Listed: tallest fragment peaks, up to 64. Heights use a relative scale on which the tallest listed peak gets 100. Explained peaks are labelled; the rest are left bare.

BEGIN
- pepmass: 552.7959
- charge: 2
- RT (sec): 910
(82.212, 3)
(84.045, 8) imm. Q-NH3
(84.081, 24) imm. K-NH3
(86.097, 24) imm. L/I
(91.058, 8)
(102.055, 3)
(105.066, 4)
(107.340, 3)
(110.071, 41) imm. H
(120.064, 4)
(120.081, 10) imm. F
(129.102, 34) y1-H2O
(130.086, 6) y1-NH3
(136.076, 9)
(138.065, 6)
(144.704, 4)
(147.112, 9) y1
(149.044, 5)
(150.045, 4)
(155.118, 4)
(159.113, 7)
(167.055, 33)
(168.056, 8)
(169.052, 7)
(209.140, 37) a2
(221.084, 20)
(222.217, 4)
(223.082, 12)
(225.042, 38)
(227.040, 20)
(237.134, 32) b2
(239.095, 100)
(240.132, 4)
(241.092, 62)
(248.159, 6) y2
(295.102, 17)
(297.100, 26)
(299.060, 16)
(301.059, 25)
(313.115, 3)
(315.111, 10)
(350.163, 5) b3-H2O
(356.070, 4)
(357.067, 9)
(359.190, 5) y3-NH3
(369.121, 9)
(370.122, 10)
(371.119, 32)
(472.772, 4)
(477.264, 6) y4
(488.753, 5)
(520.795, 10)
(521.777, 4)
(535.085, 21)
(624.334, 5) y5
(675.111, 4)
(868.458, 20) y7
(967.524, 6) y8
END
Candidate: HVMLFTQTK (99%)
Calculated mass: 1103.5798 Da
Mass error: -2.3 ppm
Cleavages seen: 6 of 8
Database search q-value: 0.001
Taxon: Homo sapiens
Neutral mass: 1103.577 Da
Order not shown by the fragments: M3-L4, T6-Q7

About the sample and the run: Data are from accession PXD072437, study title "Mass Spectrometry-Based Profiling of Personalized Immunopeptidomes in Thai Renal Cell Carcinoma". The sample under study is from Homo sapiens. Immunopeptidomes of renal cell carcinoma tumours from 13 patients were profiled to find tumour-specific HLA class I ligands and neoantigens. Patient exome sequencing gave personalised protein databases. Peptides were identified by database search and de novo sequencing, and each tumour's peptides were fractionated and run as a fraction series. Sample details: material: kidney tumour tissue; clinical group: renal cell carcinoma; extract: HLA class I immunopeptides (W6/32 immunoprecipitation); fraction: 2. Data were acquired on peptides that had not been treated with a protease. Analysis was carried out on Q Exactive HF.